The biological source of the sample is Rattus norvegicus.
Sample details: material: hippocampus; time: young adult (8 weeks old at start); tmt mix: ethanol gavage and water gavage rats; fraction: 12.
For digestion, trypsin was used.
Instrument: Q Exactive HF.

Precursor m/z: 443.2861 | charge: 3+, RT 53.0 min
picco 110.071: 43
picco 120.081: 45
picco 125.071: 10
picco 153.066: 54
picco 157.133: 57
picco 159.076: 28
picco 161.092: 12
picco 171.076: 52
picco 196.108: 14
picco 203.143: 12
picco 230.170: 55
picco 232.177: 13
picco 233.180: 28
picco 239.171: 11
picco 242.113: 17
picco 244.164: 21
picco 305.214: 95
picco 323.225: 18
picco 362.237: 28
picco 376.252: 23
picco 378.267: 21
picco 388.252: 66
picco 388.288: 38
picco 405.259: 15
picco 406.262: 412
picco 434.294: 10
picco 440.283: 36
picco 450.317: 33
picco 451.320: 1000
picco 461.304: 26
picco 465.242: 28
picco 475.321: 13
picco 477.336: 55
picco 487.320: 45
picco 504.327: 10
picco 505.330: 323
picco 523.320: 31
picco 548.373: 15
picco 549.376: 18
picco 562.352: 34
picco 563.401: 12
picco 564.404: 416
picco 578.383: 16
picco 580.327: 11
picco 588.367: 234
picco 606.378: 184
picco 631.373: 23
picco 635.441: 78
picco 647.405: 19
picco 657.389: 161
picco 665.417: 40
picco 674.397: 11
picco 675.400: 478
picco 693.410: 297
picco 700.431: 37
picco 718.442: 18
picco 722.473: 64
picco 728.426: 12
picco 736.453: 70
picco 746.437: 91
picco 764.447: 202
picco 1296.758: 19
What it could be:
1) (tmtpro)-TVTSALK(tmtpro) (secure)
Formula: C47[13C]14H108N10[15N]4O17
Calculated monoisotopic mass: 1326.8368 Da
Matched intensity: 78%
Bonds covered: 6 of 6
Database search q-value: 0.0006
Observed mass: 1326.836 Da
Order not shown by the fragments: none
Assigned peaks:
- y1, 451.320
- b4-H2O, 675.400
- y2, 564.404
- b1, 406.262
- b2, 505.330
- b4, 693.410
- b3-H2O, 588.367
- b5, 764.447
- b3, 606.378
- cleaved tag, 305.214
- b5-H2O, 746.437
- y3, 635.441
- a5, 736.453
- y4, 722.473
- a2, 477.336
- b2-H2O, 487.320
- a4, 665.417
- internal SA, 159.076
- a1, 378.267
- a3, 578.383
- y1-NH3, 434.294